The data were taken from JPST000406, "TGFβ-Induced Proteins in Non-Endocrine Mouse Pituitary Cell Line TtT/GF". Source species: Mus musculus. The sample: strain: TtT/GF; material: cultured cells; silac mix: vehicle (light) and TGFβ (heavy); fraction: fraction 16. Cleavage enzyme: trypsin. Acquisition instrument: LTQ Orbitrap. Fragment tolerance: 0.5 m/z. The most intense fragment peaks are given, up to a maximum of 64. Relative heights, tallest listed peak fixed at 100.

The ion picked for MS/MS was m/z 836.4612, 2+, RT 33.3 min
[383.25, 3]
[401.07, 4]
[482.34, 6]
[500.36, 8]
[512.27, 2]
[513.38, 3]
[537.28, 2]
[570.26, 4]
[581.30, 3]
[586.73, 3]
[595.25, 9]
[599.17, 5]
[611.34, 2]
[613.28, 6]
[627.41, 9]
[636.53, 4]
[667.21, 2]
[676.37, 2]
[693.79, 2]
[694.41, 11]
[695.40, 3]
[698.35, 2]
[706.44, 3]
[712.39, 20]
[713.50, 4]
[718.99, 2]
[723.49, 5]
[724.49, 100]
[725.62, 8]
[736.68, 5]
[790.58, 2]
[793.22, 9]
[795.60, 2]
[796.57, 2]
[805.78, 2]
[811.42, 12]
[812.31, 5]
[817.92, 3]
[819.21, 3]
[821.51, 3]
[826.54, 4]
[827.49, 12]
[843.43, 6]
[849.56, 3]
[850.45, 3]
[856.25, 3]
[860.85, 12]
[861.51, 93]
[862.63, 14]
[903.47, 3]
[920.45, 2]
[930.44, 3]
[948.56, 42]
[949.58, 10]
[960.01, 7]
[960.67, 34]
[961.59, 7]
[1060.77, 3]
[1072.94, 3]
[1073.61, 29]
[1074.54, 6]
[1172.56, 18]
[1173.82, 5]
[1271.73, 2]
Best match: VTAEVVLVHPGGGSTSR[+6.0201]
Match probability: 0.99
Monoisotopic mass: 1670.9047 Da
Error: +1.9 ppm
Matched intensity: 78%
Bond coverage: 9 of 16
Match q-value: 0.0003
Protein: Dolichyl-diphosphooligosaccharide--protein glycosyltransferase subunit 1 (Rpn1, Q91YQ5)
Labelled peaks: y5 513.38; y6 570.26; y7 627.41; y8 724.49; y9 861.51; y10 960.67; y11 1073.61; y12 1172.56; y13 1271.73; b5 500.36; b7 712.39; b8 811.42; b9 948.56; y8-H2O 706.44; y9-H2O 843.43; b4-H2O 383.25; b5-H2O 482.34; b6-H2O 581.30; b7-H2O 694.41; parent-H2O²⁺ 827.49; b7-H2O 13C 695.40; b7 13C 713.50; y8 13C 725.62; b8 13C 812.31; y9 13C 862.63; b9 13C 949.58; y10 13C 961.59; y11 13C 1074.54